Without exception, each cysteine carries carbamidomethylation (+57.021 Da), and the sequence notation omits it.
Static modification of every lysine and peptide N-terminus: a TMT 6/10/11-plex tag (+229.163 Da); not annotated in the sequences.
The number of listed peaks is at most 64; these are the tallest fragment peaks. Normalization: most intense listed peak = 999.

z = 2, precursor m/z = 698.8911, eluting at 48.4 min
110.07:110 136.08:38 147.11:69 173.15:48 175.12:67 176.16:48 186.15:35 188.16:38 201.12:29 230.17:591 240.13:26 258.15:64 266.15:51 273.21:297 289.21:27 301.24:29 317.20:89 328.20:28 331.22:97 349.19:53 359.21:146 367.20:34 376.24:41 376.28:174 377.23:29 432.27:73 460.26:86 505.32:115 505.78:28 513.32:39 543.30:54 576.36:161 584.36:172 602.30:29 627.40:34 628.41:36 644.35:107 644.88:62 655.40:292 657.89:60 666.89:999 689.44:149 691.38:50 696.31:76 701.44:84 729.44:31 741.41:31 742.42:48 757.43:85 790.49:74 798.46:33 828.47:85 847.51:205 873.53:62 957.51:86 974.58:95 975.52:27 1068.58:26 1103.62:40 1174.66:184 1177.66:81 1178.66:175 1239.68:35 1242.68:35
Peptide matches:
1) ETM(ox)TIAEK - 0.99
Elemental formula: C54[13C]8H107N11[15N]2O20S
Calculated monoisotopic mass: 1395.7685 Da
Precursor mass error: -0.6 ppm
Matched intensity: 51%
Bonds covered: 7 of 7
Protein match: DNA topoisomerase 3-alpha (Top3alpha, Q9NG98)
Protein positions: 340-347
Taxon: Drosophila melanogaster
Observed mass: 1395.768 Da
Order taken from the database: none
Assignments: precursor-CH4SO++ = 666.89, whole tag = 230.17, y1 = 376.28, y3 = 576.36, y4 = 689.44, b1 = 359.21, y2 = 505.32, b4-CH4SO = 644.35, a1 = 331.22, y7-CH4SO = 974.58, b7-CH4SO = 957.51, b2 = 460.26, b6-CH4SO = 828.47, b5-CH4SO = 757.43, y5 = 790.49, a2 = 432.27, y6-CH4SO = 873.53, b3-CH4SO = 543.30

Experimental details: The sample material stems from Drosophila melanogaster. Sample details: extract: iPOND streptavidin pull-down of EdU-labelled nascent chromatin; multiplexed conditions: EdU pulse and thymidine chase replicates. Digest: trypsin. MS/MS fragmentation: HCD.